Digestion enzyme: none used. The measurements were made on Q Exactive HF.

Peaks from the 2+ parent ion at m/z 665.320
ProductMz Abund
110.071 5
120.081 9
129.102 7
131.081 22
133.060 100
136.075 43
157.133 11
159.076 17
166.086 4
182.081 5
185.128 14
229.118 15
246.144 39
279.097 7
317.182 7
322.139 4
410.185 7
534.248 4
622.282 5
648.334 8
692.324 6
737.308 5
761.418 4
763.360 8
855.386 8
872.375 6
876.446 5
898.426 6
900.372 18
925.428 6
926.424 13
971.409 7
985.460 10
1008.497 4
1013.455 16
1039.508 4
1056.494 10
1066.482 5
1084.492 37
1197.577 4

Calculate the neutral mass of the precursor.
1328.625 Da = 2 × (m/z − 1.00728).

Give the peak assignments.
133.060 (y1), 246.144 (y2), 317.182 (y3), 1008.497 (y9), 159.076 (b2), 322.139 (b3), 622.282 (b6), 737.308 (b7), 900.372 (b8), 1013.455 (b9), 1084.492 (b10), 1197.577 (b11), 229.118 (y2-NH3), 876.446 (y8-NH3), 1066.482 (b10-H2O), 131.081 (a2), 872.375 (a8), 985.460 (a9), 1056.494 (a10), 157.133 (int. IA-CO), 185.128 (int. IA), 279.097 (int. YD), 136.075 (imm. Y)

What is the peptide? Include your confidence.
1) SAYDGKDYIALN (prob. 99%)

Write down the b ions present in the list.
b2, b3, b6, b7, b8, b9, b10 and b11.

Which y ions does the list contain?
y1, y2, y3 and y9.